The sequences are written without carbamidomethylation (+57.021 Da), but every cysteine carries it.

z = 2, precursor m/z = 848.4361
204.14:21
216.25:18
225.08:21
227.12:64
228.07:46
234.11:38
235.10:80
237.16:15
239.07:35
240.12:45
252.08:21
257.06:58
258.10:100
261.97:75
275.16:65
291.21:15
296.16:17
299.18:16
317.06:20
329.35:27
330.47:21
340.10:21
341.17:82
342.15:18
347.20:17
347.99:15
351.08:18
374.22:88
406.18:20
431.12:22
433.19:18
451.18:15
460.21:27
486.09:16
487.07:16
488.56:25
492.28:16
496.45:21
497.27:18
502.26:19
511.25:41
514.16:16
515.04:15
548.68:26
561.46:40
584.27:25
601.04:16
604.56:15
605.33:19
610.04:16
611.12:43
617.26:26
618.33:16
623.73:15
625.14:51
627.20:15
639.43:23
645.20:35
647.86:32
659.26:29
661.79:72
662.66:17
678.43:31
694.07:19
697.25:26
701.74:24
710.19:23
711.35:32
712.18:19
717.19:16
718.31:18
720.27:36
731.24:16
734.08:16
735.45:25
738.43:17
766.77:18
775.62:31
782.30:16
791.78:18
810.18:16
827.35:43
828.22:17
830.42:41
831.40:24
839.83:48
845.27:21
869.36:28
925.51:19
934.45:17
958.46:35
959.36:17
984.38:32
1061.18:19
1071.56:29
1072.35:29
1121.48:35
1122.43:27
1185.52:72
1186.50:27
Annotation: {"275.16": "y2 +QK", "374.22": "y3 +V", "511.25": "y4 +H", "738.43": "y6 +IN", "869.36": "y7 +M", "984.38": "y8 +D", "1121.48": "y9 +H", "561.46": "y9^2+", "678.43": "y11^2+ +FS", "735.45": "y12^2+ +N", "227.12": "b2 +LL", "341.17": "b3 +N", "827.35": "b7", "958.46": "b8 +M", "1071.56": "b9 +I", "1185.52": "b10 +N", "661.79": "b11^2+ +H", "711.35": "b12^2+ +V", "257.06": "y2-H2O", "720.27": "y6-H2O", "460.21": "a4", "828.22": "b7 isotope", "959.36": "b8 isotope", "1122.43": "y9 isotope", "1186.50": "b10 isotope"}
Best match: LLNFSHDMINHVQK
Match confidence: high, 99%
Close rivals: n/a
Elemental formula: C75H118N22O21S
Error: +0.8 ppm
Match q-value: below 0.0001
From protein: Uncharacterized protein YaaN (yaaN, P37535)
Location: 77-90
Species: Bacillus subtilis

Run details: Organism of origin: Bacillus subtilis subsp. subtilis NCIB 3610 = ATCC 6051 = DSM 10. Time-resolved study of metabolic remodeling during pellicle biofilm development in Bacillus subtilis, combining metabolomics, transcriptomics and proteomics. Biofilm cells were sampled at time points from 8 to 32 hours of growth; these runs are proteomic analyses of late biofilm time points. Conditions of this sample: strain: NCIB 3610; material: pellicle biofilm cells; time: 28 h. The sample was digested using trypsin. Fragmentation method: HCD. Fragment m/z values are accurate only to about 0.5.